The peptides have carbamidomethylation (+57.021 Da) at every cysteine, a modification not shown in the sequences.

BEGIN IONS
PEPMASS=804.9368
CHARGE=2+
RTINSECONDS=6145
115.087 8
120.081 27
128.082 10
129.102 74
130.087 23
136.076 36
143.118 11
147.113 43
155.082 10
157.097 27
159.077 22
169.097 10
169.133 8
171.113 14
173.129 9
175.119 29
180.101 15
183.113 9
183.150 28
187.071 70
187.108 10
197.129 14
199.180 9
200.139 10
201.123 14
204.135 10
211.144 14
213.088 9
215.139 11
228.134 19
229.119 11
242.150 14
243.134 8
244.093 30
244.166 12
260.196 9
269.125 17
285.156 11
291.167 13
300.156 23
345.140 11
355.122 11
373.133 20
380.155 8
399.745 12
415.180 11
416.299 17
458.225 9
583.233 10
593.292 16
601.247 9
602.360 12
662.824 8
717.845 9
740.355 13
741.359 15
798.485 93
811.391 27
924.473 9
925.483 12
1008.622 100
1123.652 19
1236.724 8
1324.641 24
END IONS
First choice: GEGELDPIPVADRLK
Certainty: very strong, 99%
Elemental formula: C70H117N19O24 | Theoretical neutral mass: 1607.8519 Da | Precursor mass error: +4.4 ppm | Matched intensity: 65% | Cleavages seen: 10 of 14 | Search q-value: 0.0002 | Source protein: C-type LECtin (clec-63, O45444) | Protein's organism: Caenorhabditis elegans | Order taken from the database: G1-E2, P7-I8, P9-V10, A11-D12
Explained peaks:
- 129.10: y1-H2O+
- 130.09: y1-NH3+
- 143.12: internal VA-CO
- 147.11: y1+
- 159.08: a2+
- 169.13: internal PV-CO
- 171.11: internal VA
- 183.15: internal PI-CO
- 187.07: b2+
- 197.13: internal PV
- 201.12: internal LD-CO
- 211.14: internal PI
- 213.09: internal DP
- 215.14: internal EL-CO
- 229.12: internal LD
- 243.13: internal EL
- 244.09: b3+
- 260.20: y2+
- 300.16: internal GEL
- 345.14: a4+
- 355.12: b4-H2O+
- 373.13: b4+
- 399.75: y7++
- 415.18: internal GELD
- 416.30: y3+
- 583.23: b6-H2O+
- 601.25: b6+
- 602.36: y5+
- 798.49: y7+
- 811.39: b8+
- 1008.62: y9+
- 1123.65: y10+
- 1236.72: y11+

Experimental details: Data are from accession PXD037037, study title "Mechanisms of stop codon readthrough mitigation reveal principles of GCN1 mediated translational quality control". Organisms in this study: Caenorhabditis elegans and Homo sapiens. The proteins were cleaved with trypsin. Mass spectrometer Q Exactive HF, fragmentation HCD.